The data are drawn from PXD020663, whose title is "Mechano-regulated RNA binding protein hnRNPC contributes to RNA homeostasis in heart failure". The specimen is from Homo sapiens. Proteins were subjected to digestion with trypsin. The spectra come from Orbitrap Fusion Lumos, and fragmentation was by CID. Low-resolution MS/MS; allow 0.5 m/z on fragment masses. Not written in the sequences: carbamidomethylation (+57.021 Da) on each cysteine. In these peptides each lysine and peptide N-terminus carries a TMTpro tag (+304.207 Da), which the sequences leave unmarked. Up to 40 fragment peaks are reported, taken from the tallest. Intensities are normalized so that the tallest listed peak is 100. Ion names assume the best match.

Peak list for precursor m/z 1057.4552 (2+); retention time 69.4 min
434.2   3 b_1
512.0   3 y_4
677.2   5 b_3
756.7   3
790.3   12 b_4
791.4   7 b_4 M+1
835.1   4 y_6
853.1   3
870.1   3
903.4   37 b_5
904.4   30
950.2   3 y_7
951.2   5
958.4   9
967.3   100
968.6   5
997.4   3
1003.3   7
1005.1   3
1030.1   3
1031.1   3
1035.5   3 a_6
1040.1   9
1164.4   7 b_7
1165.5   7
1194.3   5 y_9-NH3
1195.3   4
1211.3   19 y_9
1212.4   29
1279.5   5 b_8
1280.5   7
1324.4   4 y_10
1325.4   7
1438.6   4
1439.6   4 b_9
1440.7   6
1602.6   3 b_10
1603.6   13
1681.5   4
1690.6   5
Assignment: EDQLLCTDCYSNEY
How sure: high
Close rivals: none in contention
PTMs: only the fixed ones; Precursor error: +0.8 ppm; Cleavages seen: 8 of 13; Taxon: Homo sapiens; Cleavage: one end was not made by the enzyme; Residues the ladder does not order: D2-Q3, C6-T7, S11-Y14